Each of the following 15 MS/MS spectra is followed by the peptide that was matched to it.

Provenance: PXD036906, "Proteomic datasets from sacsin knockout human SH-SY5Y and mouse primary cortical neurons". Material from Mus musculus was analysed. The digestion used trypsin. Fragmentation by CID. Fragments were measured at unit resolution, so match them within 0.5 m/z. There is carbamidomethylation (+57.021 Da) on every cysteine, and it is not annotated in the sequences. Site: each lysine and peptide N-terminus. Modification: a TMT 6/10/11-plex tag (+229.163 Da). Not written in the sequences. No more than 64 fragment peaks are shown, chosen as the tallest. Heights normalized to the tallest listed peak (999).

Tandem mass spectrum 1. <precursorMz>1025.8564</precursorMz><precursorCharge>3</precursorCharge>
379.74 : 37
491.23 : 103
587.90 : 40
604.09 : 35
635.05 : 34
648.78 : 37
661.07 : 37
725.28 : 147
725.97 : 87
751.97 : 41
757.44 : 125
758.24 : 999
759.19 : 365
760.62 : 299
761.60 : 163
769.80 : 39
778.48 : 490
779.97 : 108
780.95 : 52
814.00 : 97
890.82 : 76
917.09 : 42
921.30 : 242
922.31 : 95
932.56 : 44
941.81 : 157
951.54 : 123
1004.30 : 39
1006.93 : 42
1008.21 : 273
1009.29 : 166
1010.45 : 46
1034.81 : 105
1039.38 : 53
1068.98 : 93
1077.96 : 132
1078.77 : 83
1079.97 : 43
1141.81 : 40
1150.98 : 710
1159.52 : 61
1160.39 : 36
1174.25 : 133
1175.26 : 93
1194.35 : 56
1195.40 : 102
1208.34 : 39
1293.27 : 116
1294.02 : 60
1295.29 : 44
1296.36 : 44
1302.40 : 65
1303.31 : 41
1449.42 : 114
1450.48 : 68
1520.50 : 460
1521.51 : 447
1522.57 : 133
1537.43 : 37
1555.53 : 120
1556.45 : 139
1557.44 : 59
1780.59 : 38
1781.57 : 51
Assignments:
| m/z | ion |
|---|---|
| 491.23 | y2+ |
| 604.09 | y3+ |
| 661.07 | y4+ |
| 758.24 | y5+ |
| 379.74 | y5++ |
| 921.30 | y6+ |
| 1194.35 | y8+ |
| 1295.29 | y9+ |
| 1555.53 | y11+ |
| 778.48 | y11++ |
| 814.00 | y12++ |
| 951.54 | y14++ |
| 757.44 | b5+ |
| 917.09 | b6+ |
| 1004.30 | b7+ |
| 1174.25 | b9+ |
| 1302.40 | b10+ |
| 1449.42 | b11+ |
| 725.28 | b11++ |
| 1520.50 | b12+ |
| 760.62 | b12++ |
| 1780.59 | b14+ |
| 890.82 | b14++ |
| 941.81 | b15++ |
| 1034.81 | b16++ |
| 1077.96 | b17++ |
| 1159.52 | b18++ |
| 1293.27 | b21++ |
| 1068.98 | b17-H2O++ |
| 1008.21 | y7+ or y15++ |
| 759.19 | y5+ isotope |
| 922.31 | y6+ isotope |
| 1175.26 | b9+ isotope |
| 1296.36 | y9+ isotope |
| 1303.31 | b10+ isotope |
| 1450.48 | b11+ isotope |
| 1521.51 | b12+ isotope |
| 1556.45 | y11+ isotope |
| 1781.57 | b14+ isotope |
Ranking:
* AIVEDCSGIQFAPYTWSYPGIDK, almost certain, 99%
Matched intensity: 73%
Order not fixed by the main ion series: A1-D5, G8-I9, P13-Y14, D22-K23

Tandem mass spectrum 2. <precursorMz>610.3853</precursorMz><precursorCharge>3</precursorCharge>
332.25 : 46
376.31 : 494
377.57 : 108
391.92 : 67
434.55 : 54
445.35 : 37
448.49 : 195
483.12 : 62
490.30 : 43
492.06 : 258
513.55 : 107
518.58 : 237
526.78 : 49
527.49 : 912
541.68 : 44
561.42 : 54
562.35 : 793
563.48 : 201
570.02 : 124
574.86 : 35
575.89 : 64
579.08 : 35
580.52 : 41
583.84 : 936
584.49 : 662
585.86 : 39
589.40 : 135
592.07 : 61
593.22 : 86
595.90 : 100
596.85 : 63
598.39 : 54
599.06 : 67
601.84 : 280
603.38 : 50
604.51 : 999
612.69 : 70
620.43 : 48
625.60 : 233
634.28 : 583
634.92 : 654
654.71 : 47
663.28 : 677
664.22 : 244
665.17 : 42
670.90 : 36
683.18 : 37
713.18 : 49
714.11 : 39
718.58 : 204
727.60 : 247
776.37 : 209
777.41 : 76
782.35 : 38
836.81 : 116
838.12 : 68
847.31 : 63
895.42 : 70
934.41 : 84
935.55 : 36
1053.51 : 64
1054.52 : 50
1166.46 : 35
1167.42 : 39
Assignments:
| m/z | ion |
|---|---|
| 376.31 | y1+ |
| 562.35 | y2+ |
| 663.28 | y3+ |
| 776.37 | y4+ |
| 847.31 | y5+ |
| 934.41 | y6+ |
| 570.02 | b3+ |
| 782.35 | b5+ |
| 895.42 | b6+ |
| 448.49 | b6++ |
| 492.06 | b7++ |
| 1053.51 | b8+ |
| 527.49 | b8++ |
| 583.84 | b9++ |
| 634.28 | b10++ |
| 727.60 | b11++ |
| 718.58 | b11-H2O++ |
| 518.58 | b8-H2O++ or b8-NH3++ |
| 604.51 | precursor-H2O+++ |
| 563.48 | y2+ isotope |
| 664.22 | y3+ isotope |
| 777.41 | y4+ isotope |
| 935.55 | y6+ isotope |
| 1054.52 | b8+ isotope |
Ranking:
* RPSVLISALTWK, almost certain, 99%
Matched intensity: 66%
Order not fixed by the main ion series: R1-S3, V4-L5

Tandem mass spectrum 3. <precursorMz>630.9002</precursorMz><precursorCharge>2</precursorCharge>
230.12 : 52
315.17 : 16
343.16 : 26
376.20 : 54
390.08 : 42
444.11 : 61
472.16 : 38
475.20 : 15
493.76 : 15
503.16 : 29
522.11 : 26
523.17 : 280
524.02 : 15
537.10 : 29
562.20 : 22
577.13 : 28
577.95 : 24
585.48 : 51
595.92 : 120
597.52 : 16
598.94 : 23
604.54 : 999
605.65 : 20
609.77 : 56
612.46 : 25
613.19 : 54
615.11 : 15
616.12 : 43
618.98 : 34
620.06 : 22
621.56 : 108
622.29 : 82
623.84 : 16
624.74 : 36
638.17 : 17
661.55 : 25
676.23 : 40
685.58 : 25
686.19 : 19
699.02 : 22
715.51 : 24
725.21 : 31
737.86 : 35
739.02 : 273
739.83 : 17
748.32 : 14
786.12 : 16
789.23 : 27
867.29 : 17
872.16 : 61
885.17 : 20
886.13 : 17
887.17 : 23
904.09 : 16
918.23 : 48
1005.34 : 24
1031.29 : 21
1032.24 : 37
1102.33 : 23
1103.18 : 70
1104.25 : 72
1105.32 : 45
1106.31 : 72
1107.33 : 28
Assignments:
| m/z | ion |
|---|---|
| 376.20 | y1+ |
| 475.20 | y2+ |
| 562.20 | y3+ |
| 676.23 | y4+ |
| 343.16 | b1+ |
| 472.16 | b2+ |
| 444.11 | a2+ |
| 621.56 | precursor-H2O++ |
Ranking:
* IELNSVK, highly likely, 90%
Matched intensity: 10%
Order not fixed by the main ion series: none

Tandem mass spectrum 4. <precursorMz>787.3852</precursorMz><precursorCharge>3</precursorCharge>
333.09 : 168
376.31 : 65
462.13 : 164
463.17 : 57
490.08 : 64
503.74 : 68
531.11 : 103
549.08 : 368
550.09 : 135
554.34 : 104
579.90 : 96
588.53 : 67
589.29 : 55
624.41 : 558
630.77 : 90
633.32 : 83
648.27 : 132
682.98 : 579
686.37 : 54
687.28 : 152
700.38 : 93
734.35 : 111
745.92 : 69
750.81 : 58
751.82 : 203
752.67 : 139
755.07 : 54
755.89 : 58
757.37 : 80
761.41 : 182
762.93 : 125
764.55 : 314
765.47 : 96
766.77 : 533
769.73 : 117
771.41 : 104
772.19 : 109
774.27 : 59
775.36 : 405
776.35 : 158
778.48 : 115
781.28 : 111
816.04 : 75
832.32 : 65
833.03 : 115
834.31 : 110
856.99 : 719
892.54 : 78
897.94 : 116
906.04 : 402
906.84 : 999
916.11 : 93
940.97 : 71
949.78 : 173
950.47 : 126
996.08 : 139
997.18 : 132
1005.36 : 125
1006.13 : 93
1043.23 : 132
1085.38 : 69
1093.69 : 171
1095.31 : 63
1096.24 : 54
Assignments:
| m/z | ion |
|---|---|
| 333.09 | y3+ |
| 462.13 | y4+ |
| 549.08 | y5+ |
| 648.27 | y6+ |
| 1095.31 | y10+ |
| 633.32 | b11++ |
| 682.98 | b12++ |
| 764.55 | b13++ |
| 856.99 | b15++ |
| 906.84 | b16++ |
| 949.78 | b17++ |
| 1043.23 | b19++ |
| 1093.69 | b20++ |
| 624.41 | b11-H2O++ |
| 940.97 | b17-H2O++ |
| 1005.36 | b18-H2O++ |
| 781.28 | precursor-H2O+++ |
| 463.17 | y4+ isotope |
| 550.09 | y5+ isotope |
| 1096.24 | y10+ isotope |
Ranking:
* ESASSSEVTSAVYNAVSEGTR, highly likely, 90%
Matched intensity: 49%
Order not fixed by the main ion series: E1-A11, N14-A15

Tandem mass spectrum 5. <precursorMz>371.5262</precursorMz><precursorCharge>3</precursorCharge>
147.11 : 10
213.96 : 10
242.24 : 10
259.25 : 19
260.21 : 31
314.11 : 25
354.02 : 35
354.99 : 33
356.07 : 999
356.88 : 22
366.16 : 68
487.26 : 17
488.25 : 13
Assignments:
| m/z | ion |
|---|---|
| 314.11 | y5++ |
Ranking:
* QEAENHR, highly likely, 90%
Matched intensity: 2%
Order not fixed by the main ion series: Q1-E2, A3-R7

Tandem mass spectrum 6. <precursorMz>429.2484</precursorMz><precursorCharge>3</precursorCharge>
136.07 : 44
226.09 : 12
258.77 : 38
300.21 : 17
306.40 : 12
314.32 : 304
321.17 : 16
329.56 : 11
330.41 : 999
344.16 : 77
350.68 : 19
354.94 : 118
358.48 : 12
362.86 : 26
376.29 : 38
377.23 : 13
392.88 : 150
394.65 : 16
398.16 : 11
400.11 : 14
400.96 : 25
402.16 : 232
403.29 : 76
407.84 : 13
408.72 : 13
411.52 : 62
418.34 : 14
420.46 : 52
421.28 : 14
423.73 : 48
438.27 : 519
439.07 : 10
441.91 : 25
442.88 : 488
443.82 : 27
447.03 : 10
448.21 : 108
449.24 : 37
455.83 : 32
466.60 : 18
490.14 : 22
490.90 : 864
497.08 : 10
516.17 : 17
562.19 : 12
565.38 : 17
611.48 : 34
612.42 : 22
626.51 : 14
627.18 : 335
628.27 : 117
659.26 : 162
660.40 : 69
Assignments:
| m/z | ion |
|---|---|
| 376.29 | y1+ |
| 659.26 | y3+ |
| 330.41 | y3++ |
| 442.88 | y5++ |
| 402.16 | b2+ |
| 627.18 | b4+ |
| 314.32 | b4++ |
| 362.86 | b5++ |
| 455.83 | b6++ |
| 377.23 | y1+ isotope |
| 403.29 | b2+ isotope |
| 628.27 | b4+ isotope |
| 660.40 | y3+ isotope |
Ranking:
* GDPQPWK, almost certain, 98%
Matched intensity: 53%
Order not fixed by the main ion series: G1-D2, P3-Q4

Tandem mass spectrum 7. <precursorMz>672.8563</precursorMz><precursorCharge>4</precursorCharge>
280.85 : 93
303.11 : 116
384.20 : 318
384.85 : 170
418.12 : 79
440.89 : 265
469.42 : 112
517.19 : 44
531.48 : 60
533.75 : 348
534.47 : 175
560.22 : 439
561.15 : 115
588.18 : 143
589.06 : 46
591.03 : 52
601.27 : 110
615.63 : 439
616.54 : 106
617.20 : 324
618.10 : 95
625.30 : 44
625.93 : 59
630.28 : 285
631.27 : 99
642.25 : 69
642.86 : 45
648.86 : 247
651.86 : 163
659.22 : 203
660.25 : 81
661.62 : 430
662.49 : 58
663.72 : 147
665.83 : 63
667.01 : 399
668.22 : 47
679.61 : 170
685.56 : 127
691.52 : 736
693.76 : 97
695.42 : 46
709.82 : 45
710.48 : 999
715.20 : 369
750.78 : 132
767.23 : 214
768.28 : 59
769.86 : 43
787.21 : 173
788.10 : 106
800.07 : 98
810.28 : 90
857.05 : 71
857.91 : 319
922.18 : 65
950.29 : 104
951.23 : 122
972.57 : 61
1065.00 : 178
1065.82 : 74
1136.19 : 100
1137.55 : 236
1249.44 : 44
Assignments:
| m/z | ion |
|---|---|
| 560.22 | y3+ |
| 280.85 | y3++ |
| 693.76 | y13++ |
| 651.86 | b10++ |
| 857.91 | b14++ |
| 922.18 | b16++ |
| 972.57 | b17++ |
| 1065.00 | b20++ |
| 769.86 | y15-H2O++ |
| 630.28 | b4-H2O+ |
| 691.52 | b11-H2O++ |
| 617.20 | y4+ or y11++ |
| 561.15 | y3+ isotope |
| 631.27 | b4-H2O+ isotope |
Ranking:
* YSPAYAHLVAPGEEGATGAGPSK, highly likely, 90%
Matched intensity: 28%
Order not fixed by the main ion series: Y1-A10, P11-E14, G15-A16, G18-G20, P21-K23

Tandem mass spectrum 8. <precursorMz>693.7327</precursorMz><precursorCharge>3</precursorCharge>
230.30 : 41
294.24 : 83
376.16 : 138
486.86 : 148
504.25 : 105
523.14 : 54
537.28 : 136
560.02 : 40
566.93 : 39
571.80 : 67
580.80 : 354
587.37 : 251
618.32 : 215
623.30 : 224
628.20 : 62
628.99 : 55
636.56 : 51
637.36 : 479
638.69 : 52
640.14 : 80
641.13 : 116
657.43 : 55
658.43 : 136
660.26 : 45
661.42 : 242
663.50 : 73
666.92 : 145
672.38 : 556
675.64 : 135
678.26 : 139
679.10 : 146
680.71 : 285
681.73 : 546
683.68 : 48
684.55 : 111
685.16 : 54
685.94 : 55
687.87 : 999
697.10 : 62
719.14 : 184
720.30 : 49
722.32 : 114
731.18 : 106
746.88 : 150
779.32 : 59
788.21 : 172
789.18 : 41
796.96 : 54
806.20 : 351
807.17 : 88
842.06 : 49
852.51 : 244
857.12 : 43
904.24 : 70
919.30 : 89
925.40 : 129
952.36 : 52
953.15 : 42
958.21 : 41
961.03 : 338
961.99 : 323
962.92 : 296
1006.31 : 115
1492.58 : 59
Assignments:
| m/z | ion |
|---|---|
| 376.16 | y1+ |
| 504.25 | y2+ |
| 618.32 | y3+ |
| 806.20 | y5+ |
| 919.30 | y6+ |
| 1492.58 | y11+ |
| 746.88 | y11++ |
| 587.37 | b1+ |
| 294.24 | b1++ |
| 486.86 | b4++ |
| 537.28 | b5++ |
| 580.80 | b6++ |
| 637.36 | b7++ |
| 680.71 | b8++ |
| 731.18 | b9++ |
| 852.51 | b11++ |
| 571.80 | b6-H2O++ |
| 628.20 | b7-H2O++ |
| 722.32 | b9-H2O++ |
| 779.32 | b10-H2O++ |
| 687.87 | precursor-H2O+++ |
| 807.17 | y5+ isotope |
Ranking:
* KPCQTSLSTNQK, almost certain, 99%
Matched intensity: 46%
Order not fixed by the main ion series: P2-Q4

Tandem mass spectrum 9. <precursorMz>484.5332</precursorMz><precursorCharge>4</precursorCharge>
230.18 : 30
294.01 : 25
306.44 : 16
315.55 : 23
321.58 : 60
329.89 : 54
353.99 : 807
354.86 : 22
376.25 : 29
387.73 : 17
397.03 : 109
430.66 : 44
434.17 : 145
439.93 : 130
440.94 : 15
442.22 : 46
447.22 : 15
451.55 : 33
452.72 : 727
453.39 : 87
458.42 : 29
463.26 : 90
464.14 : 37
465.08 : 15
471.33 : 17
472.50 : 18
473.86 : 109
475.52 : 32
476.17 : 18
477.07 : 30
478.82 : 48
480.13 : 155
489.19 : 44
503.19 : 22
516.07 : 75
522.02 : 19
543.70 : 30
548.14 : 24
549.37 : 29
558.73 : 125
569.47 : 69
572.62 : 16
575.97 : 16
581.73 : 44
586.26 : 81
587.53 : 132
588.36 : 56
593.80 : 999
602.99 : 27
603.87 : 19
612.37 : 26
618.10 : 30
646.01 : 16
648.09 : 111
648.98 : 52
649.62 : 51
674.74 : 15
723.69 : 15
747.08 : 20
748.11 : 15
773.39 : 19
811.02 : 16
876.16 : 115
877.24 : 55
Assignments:
| m/z | ion |
|---|---|
| 489.19 | y4+ |
| 876.16 | y7+ |
| 587.53 | b1+ |
| 439.93 | b5+++ |
| 558.73 | b8+++ |
| 480.13 | precursor-H2O++++ |
| 588.36 | b1+ isotope |
| 877.24 | y7+ isotope |
Ranking:
* KKDEEEVQSR, highly likely, 90%
Matched intensity: 15%
Order not fixed by the main ion series: K2-D3, V7-Q8, S9-R10

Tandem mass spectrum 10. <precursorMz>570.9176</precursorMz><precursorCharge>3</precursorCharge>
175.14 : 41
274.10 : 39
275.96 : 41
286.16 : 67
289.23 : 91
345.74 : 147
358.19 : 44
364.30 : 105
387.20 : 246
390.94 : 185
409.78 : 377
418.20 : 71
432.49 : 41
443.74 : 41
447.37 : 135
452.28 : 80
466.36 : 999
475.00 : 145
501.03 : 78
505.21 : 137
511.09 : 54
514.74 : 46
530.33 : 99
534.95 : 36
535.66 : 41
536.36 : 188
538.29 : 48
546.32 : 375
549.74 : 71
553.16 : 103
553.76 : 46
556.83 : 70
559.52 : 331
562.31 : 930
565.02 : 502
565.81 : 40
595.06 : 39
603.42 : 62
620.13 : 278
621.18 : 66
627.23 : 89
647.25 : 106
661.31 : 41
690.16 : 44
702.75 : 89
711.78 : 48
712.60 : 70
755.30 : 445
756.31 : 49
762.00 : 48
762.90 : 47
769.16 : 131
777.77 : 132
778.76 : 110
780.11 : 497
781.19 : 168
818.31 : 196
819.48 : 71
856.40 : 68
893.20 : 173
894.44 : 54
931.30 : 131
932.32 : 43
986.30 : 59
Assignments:
| m/z | ion |
|---|---|
| 175.14 | y1+ |
| 289.23 | y2+ |
| 418.20 | y3+ |
| 505.21 | y4+ |
| 620.13 | y5+ |
| 780.11 | y6+ |
| 390.94 | y6++ |
| 893.20 | y7+ |
| 447.37 | y7++ |
| 511.09 | y8++ |
| 712.60 | y11++ |
| 530.33 | b3+ |
| 690.16 | b4+ |
| 345.74 | b4++ |
| 818.31 | b5+ |
| 409.78 | b5++ |
| 931.30 | b6+ |
| 466.36 | b6++ |
| 546.32 | b7++ |
| 647.25 | b9++ |
| 711.78 | b10++ |
| 769.16 | b11++ |
| 702.75 | b10-H2O++ |
| 565.02 | precursor-H2O+++ |
| 621.18 | y5+ isotope |
| 781.19 | y6+ isotope |
| 819.48 | b5+ isotope |
| 932.32 | b6+ isotope |
Ranking:
* GDQCQLCDSENR, almost certain, 99%
Matched intensity: 56%
Order not fixed by the main ion series: D2-Q3

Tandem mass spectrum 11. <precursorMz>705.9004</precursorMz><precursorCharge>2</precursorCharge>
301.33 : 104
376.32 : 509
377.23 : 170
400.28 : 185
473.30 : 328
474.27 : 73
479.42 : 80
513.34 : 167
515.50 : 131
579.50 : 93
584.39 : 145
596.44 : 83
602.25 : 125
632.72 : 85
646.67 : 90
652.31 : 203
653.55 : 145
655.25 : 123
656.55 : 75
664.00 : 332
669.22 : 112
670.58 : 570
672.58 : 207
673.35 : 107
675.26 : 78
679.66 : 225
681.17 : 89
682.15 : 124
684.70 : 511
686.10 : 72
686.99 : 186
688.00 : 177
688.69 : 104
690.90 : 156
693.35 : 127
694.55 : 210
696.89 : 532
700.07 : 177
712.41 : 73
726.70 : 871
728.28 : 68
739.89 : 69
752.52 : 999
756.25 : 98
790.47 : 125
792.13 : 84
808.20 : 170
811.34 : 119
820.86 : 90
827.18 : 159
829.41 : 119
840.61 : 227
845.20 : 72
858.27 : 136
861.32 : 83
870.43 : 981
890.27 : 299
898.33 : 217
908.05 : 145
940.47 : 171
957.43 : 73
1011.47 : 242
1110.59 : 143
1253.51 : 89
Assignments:
| m/z | ion |
|---|---|
| 669.22 | y5+ |
| 756.25 | y6+ |
| 827.18 | y7+ |
| 898.33 | y8+ |
| 1011.47 | y9+ |
| 1110.59 | y10+ |
| 301.33 | b1+ |
| 400.28 | b2+ |
| 513.34 | b3+ |
| 584.39 | b4+ |
| 655.25 | b5+ |
| 829.41 | b7+ |
| 652.31 | y5-NH3+ |
| 811.34 | b7-H2O+ |
| 696.89 | precursor-H2O++ |
Ranking:
* AVLAASSPYFR, almost certain, 99%
Matched intensity: 21%
Order not fixed by the main ion series: P8-R11

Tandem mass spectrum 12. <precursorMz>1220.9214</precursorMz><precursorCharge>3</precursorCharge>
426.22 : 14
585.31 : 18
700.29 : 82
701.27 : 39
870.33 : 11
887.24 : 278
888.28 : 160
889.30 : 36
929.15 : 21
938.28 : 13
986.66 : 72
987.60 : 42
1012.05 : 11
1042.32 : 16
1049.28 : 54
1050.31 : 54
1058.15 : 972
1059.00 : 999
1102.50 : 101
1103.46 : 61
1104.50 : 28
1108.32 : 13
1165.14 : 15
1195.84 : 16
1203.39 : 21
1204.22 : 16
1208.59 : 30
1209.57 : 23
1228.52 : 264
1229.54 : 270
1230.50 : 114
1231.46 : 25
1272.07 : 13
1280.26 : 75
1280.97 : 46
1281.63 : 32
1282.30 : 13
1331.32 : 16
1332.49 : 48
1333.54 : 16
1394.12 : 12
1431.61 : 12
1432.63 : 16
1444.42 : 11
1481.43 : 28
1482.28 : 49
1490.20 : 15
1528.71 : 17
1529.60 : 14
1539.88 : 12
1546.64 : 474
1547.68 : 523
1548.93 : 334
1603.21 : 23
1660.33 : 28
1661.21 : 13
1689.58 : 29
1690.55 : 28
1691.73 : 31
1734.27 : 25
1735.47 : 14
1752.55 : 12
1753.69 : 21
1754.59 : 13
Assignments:
| m/z | ion |
|---|---|
| 1228.52 | y11+ |
| 1689.58 | y16+ |
| 1058.15 | y20++ |
| 1229.54 | y23++ |
| 1280.26 | y24++ |
| 1481.43 | y28++ |
| 1603.21 | y30++ |
| 585.31 | b3+ |
| 700.29 | b4+ |
| 1102.50 | b8+ |
| 1332.49 | b10+ |
| 1431.61 | b11+ |
| 1546.64 | b12+ |
| 986.66 | b16++ |
| 701.27 | b4+ isotope |
| 1103.46 | b8+ isotope |
| 1333.54 | b10+ isotope |
| 1547.68 | b12+ isotope |
| 1690.55 | y16+ isotope |
Ranking:
* LLEDSSLDTEVDPGRDSSATDGPCAEVLAQQR, highly likely, 90%
Matched intensity: 53%
Order not fixed by the main ion series: L1-L2, S5-D8, P13-D16, S17-D21, G22-R32

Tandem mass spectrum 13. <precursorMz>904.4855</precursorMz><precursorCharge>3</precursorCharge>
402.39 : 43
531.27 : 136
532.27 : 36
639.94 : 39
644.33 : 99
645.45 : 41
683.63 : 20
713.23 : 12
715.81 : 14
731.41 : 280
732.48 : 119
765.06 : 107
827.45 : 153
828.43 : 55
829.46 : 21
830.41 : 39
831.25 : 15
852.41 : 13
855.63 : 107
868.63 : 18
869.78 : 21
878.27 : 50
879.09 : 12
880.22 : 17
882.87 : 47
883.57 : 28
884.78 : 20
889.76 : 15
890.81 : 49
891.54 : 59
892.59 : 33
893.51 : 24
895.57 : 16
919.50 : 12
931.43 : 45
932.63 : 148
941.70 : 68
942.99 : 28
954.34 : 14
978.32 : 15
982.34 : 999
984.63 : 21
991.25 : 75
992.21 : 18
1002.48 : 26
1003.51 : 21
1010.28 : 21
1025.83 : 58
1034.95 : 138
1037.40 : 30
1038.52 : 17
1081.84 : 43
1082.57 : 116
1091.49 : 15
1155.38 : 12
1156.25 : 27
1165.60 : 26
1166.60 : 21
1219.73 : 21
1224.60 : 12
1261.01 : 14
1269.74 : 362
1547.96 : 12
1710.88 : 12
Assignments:
| m/z | ion |
|---|---|
| 531.27 | y4+ |
| 644.33 | y5+ |
| 731.41 | y6+ |
| 830.41 | y7+ |
| 931.43 | y8+ |
| 1002.48 | y9+ |
| 1165.60 | y10+ |
| 942.99 | y17++ |
| 827.45 | b6+ |
| 855.63 | b14++ |
| 941.70 | b16++ |
| 1034.95 | b18++ |
| 1219.73 | b21++ |
| 639.94 | b11-H2O++ |
| 765.06 | b13-H2O++ |
| 932.63 | b16-H2O++ |
| 982.34 | b17-H2O++ |
| 1082.57 | b19-H2O++ or b19-NH3++ |
| 532.27 | y4+ isotope |
| 645.45 | y5+ isotope |
| 732.48 | y6+ isotope |
| 828.43 | b6+ isotope |
| 831.25 | y7+ isotope |
| 1166.60 | y10+ isotope |
Ranking:
* ALDQGIPITSASYYATVSLEQVR, highly likely, 90%
Matched intensity: 68%
Order not fixed by the main ion series: A1-I6, P7-Y13, E20-Q21, V22-R23

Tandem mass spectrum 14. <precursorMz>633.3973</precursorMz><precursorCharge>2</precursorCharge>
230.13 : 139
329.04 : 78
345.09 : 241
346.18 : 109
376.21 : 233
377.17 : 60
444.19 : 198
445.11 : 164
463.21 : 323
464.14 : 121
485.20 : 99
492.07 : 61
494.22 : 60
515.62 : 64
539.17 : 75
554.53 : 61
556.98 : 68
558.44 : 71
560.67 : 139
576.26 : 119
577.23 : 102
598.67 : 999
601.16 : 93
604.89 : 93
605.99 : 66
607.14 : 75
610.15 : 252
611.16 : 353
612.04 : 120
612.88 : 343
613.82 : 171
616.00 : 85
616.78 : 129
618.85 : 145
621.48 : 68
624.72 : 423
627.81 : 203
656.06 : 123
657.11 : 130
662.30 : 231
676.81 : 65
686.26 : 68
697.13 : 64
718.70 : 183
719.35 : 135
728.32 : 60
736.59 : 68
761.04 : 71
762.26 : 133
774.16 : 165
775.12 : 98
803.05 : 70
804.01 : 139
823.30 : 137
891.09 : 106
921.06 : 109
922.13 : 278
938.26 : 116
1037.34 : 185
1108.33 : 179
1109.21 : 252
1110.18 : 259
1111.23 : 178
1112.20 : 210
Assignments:
| m/z | ion |
|---|---|
| 376.21 | y1+ |
| 610.15 | y3+ |
| 329.04 | b1+ |
| 444.19 | b2+ |
| 624.72 | precursor-H2O++ |
| 377.17 | y1+ isotope |
Ranking:
* VDLVAYK, highly likely, 90%
Matched intensity: 12%
Order not fixed by the main ion series: L3-V4, A5-Y6

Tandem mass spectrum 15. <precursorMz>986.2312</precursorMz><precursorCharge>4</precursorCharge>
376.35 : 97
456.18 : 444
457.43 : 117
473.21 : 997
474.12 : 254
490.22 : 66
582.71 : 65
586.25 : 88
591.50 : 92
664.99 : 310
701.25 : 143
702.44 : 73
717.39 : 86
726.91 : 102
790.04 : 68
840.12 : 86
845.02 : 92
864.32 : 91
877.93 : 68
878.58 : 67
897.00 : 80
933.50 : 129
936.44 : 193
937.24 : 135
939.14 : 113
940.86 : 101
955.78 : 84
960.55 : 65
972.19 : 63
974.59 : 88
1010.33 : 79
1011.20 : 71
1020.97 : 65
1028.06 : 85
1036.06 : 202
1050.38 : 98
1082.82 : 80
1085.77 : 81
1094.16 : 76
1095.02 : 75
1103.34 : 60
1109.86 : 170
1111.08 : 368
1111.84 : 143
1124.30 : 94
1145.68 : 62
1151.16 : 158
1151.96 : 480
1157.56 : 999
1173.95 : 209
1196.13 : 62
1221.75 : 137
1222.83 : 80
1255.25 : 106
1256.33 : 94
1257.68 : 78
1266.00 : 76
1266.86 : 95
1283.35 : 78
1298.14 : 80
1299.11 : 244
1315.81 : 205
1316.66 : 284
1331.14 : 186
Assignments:
| m/z | ion |
|---|---|
| 376.35 | y1+ |
| 473.21 | y2+ |
| 586.25 | y3+ |
| 701.25 | y4+ |
| 864.32 | y5+ |
| 878.58 | y14++ |
| 1036.06 | y17++ |
| 1109.86 | y18++ |
| 1173.95 | y19++ |
| 1255.25 | y20++ |
| 456.18 | b2+ |
| 1094.16 | b18++ |
| 1151.96 | b19++ |
| 1266.00 | b22++ |
| 1315.81 | b23++ |
| 1221.75 | b21-H2O++ |
| 474.12 | y2+ isotope |
| 702.44 | y4+ isotope |
Ranking:
* LLPPNSSSSSFSYQFSDLDSAAVDSDMYDLPK, highly likely, 90%
Matched intensity: 39%
Order not fixed by the main ion series: L1-L2, P3-S12, S16-L18, S20-A22, D24-M27